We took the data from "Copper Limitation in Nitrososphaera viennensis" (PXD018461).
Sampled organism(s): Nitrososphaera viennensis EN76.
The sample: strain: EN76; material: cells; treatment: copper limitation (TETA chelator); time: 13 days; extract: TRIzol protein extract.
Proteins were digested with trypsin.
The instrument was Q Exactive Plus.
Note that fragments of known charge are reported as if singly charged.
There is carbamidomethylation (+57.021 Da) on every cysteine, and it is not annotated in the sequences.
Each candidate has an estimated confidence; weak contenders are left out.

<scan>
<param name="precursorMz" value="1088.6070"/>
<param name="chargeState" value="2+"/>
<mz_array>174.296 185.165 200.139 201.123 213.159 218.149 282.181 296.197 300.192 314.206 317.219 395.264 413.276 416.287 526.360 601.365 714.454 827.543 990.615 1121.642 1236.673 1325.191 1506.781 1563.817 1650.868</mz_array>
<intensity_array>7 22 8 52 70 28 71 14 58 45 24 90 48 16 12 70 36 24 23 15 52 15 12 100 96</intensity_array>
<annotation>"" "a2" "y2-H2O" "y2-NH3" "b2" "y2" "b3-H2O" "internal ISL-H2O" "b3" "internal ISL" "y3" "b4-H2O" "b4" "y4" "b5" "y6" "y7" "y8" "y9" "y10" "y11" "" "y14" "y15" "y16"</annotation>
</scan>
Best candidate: VISLLSGGNVDMYLLGQVVAK
Probability correct: 99%
Elemental formula: C98H166N24O29S
Calculated monoisotopic mass: 2175.1973 Da
Mass error: +1.0 ppm
Matched intensity: 98%
Bonds covered: 15 of 20
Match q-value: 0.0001
Species: Nitrososphaera viennensis
Measured neutral mass: 2175.199 Da